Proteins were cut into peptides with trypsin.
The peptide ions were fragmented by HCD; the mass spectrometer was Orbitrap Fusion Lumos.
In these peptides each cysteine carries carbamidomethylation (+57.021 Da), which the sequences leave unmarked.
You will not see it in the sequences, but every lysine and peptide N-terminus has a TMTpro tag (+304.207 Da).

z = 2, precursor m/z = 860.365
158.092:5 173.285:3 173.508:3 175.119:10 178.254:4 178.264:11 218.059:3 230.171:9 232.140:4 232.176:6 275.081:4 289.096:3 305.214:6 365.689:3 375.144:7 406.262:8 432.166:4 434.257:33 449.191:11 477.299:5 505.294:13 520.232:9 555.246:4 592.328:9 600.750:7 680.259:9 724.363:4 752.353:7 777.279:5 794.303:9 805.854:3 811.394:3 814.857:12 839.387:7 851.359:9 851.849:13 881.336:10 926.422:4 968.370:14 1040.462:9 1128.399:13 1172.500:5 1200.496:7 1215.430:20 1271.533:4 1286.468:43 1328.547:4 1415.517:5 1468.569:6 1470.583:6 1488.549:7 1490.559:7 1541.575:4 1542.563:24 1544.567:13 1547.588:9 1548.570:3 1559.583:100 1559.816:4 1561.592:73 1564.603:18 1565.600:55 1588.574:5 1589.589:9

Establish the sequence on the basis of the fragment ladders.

Since the precursor at m/z 860.365 has charge 2+, its neutral mass is 1718.715 Da.

y series read C-terminus first; origin at water plus a proton (19.018):
y1 175.119: +156.101 = R
y2 232.140: +57.021 = G
y4 449.191: +217.051 = a gap, perhaps C(+57.02) + G
y5 520.232: +71.041 = A
y6 680.259: +160.027 = C(+57.02)
y7 794.303: +114.044 = N
y8 881.336: +87.033 = S
y9 968.370: +87.034 = S
y10 1128.399: +160.029 = C(+57.02)
y11 1215.430: +87.031 = S
y12 1286.468: +71.038 = A
Remaining mass between the last y ion and MH+: 433.25 = E with the terminal +304.21

Series: b; read from: N-terminus; start: a proton (1.007):
b1 434.257: +433.250 = E with the terminal +304.21
b2 505.294: +71.037 = A
b3 592.328: +87.034 = S
b4 752.353: +160.025 = C(+57.02)
b5 839.387: +87.034 = S
b6 926.422: +87.035 = S
b7 1040.462: +114.040 = N
b8 1200.496: +160.034 = C(+57.02)
b9 1271.533: +71.037 = A
b10 1328.547: +57.014 = G
Going from the last b ion to the whole peptide (MH+ minus water): 373.17 = residues not identified by this step

The complement of y 232.140 lies 160.04 from b 1328.547: C(+57.02)

The peptide assignment is EASCSSNCAGCGR, for which the calculated mass is 1718.710 Da.

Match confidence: 0.99
Fragment matches: y1-NH3 = 158.092; y1 = 175.119; int(GC) = 218.059; y2 = 232.140; int(NC) = 275.081; int(CAG) = 289.096; whole tag = 305.214; y3-NH3 = 375.144; a1 = 406.262; y4-NH3 = 432.166; b1 = 434.257; y4 = 449.191; a2 = 477.299; b2 = 505.294; y5 = 520.232; b3 = 592.328; y6 = 680.259; a4 = 724.363; b4 = 752.353; y7-NH3 = 777.279; y7 = 794.303; a5 = 811.394; b5 = 839.387; precursor-H2O(2+) = 851.359; precursor-NH3(2+) = 851.849; y8 = 881.336; b6 = 926.422; y9 = 968.370; b7 = 1040.462; y10 = 1128.399; a8 = 1172.500; b8 = 1200.496; y11 = 1215.430; b9 = 1271.533; y12 = 1286.468; b10 = 1328.547; b11-H2O = 1470.583